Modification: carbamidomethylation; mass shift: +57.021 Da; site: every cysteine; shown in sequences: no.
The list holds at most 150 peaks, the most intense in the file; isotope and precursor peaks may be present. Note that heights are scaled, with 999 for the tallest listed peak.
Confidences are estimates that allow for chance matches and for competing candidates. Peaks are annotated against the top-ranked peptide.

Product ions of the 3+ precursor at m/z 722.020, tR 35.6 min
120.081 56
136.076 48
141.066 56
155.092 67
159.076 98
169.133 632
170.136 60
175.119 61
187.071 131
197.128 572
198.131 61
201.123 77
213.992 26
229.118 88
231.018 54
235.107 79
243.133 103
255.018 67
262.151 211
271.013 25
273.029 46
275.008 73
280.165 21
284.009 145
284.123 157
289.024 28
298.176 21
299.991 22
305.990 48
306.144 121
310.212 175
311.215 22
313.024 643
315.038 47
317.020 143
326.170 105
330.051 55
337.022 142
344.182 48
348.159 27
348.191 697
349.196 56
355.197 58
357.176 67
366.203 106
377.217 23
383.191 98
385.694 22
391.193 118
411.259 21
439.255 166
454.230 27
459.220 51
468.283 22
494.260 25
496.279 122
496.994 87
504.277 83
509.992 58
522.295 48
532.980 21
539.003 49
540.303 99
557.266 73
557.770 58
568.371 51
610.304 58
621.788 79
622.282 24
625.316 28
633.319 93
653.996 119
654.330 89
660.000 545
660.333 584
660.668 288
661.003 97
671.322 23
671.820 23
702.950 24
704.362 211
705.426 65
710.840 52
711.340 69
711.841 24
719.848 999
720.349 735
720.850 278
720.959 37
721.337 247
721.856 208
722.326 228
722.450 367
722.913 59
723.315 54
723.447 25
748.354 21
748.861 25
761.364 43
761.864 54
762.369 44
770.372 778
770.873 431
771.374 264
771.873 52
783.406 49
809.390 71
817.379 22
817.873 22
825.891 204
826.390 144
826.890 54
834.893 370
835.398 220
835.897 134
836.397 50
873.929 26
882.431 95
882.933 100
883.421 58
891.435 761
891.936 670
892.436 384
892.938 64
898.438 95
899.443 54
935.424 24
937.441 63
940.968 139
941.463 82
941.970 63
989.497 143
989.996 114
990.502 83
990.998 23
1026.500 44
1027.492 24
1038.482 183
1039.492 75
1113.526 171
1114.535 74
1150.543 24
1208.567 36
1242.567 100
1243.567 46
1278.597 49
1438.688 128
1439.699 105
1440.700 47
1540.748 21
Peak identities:
ion	m/z
y12++	719.848
y6	770.372
y15++	891.435
y12++ isotope	720.349
y15++ isotope	891.936
internal-PV-CO	169.133
y17+++ isotope	660.333
internal-PV	197.128
y17+++	660.000
y15++ 2nd isotope	892.436
y14++	834.893
y17+++ 2nd isotope	660.668
y12++ 2nd isotope	720.850
y6 isotope	771.374
y14++ isotope	835.398
y2	262.151
y14-H2O++	825.891
internal-PVL	310.212
y9	1113.526
internal-EPVL	439.255
b3	284.123
y14-H2O++ isotope	826.390
y17++	989.497
y16++	940.968
y14++ 2nd isotope	835.897
b2	187.071
y12	1438.688
b5	496.279
y3	391.193
y17++ isotope	989.996
internal-EPV	326.170
y12 isotope	1439.699
internal-LE	243.133
y10	1242.567
y15-H2O++ isotope	882.933
internal-PVLET	540.303
b4	383.191
a2	159.076
y17+++ 3rd isotope	661.003
y7	898.438
y15-H2O++	882.431
y5	633.319
internal-VE	229.118
y17++ 2nd isotope	990.502
y4	504.277
y16++ isotope	941.463
y10++	621.788
internal-VE-CO	201.123
y9 isotope	1114.535
y9++	557.266
y12-NH3++	711.340
y15++ 3rd isotope	892.938
y16++ 2nd isotope	941.970
y1	175.119
internal-PV isotope	198.131
internal-PV-CO isotope	170.136
a4	355.197
y9++ isotope	557.770
y13-NH3++	761.864
y14-H2O++ 2nd isotope	826.890
y7 isotope	899.443
y12-H2O++	710.840
y14++ 3rd isotope	836.397
internal-LET	344.182
y12 2nd isotope	1440.700
y10 isotope	1243.567
y13-NH3++ isotope	762.369
y8	1026.500
y13-H2O++	761.364
b6	625.316
y12-NH3++ isotope	711.841
y17++ 3rd isotope	990.998
y11++	671.322
y11++ isotope	671.820
y6++	385.694
internal-PVL isotope	311.215
a5	468.283
internal-TPV	298.176
internal-TPV-H2O	280.165
Possible peptides:
1) GEPVLETPVESQQHEIESR, probability 99%
Formula: C91H146N26O35
Organism: Homo sapiens
Observed mass: 2163.038 Da
Residues the ladder does not order: G1-E2

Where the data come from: The sample under study is from Homo sapiens. Dissociation method: HCD.